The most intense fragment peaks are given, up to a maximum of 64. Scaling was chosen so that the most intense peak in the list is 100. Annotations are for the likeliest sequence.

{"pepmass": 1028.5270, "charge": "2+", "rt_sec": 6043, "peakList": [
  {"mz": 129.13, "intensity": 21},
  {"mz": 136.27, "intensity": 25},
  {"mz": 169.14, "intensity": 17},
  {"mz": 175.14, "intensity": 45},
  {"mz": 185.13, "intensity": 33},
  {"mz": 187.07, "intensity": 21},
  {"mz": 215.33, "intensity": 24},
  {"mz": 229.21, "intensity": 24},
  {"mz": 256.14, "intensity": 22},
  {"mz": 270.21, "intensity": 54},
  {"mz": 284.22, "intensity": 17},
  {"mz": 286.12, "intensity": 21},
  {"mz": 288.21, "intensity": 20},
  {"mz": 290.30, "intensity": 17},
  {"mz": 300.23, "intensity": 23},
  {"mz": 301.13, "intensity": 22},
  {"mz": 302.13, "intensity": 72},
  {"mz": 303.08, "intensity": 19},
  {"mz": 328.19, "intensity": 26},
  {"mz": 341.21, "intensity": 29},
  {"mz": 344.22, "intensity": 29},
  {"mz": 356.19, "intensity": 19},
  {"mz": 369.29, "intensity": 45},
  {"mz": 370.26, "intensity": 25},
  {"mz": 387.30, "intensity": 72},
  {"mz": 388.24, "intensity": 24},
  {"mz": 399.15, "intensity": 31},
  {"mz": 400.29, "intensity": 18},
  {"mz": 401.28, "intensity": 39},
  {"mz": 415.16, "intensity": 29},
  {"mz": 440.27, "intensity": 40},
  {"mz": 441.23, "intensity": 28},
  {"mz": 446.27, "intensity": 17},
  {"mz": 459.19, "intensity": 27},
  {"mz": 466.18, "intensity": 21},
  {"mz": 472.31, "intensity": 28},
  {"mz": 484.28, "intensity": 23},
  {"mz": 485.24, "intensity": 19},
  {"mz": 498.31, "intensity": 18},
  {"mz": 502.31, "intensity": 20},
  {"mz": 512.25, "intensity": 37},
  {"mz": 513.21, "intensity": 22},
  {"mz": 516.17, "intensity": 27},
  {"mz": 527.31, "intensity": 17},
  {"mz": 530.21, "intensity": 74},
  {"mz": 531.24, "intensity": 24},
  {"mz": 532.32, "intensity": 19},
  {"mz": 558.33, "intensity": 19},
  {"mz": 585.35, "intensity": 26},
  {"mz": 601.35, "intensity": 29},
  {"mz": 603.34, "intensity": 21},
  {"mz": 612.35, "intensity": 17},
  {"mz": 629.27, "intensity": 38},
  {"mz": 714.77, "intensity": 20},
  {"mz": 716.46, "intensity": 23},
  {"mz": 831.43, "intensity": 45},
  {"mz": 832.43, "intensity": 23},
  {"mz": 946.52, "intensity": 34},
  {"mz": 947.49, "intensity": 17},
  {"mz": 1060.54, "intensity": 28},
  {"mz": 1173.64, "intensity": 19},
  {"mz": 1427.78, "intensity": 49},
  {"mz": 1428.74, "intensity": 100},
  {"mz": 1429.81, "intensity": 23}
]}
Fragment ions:
175.14 y1 +R
288.21 y2 +L
387.30 y3 +V
502.31 y4 +D
831.43 y7 +SEI
946.52 y8 +D
1427.78 y13
187.07 b2 +AN(deam)
302.13 b3 +D
415.16 b4 +I
530.21 b5 +D
629.27 b6 +V
270.21 y2-H2O
369.29 y3-H2O
484.28 y4-H2O
169.14 b2-H2O
284.22 b3-H2O
512.25 b5-H2O
612.35 b6-NH3
601.35 a6
388.24 y3 M+1
531.24 b5 M+1
832.43 y7 M+1
947.49 y8 M+1
Proposed sequence: AN(deam)DIDVPSALIDSEIDVLR (probable)
PTMs: deamidation on N2
Mass error: +1.1 ppm
Cleavages seen: 11 of 18
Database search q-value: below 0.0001
Order not fixed by the main ion series: A1-N2, P7-I11, S13-I15

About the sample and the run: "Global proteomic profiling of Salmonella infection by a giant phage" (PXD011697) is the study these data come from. Recorded for this sample: organism: Salmonella enterica serovar Typhimurium; material: cells; medium: M9CA medium with glucose. Enzymatic digestion was performed using trypsin. Tandem mass spectra were obtained on Orbitrap Fusion Lumos. Low-resolution MS/MS; allow 0.5 m/z on fragment masses.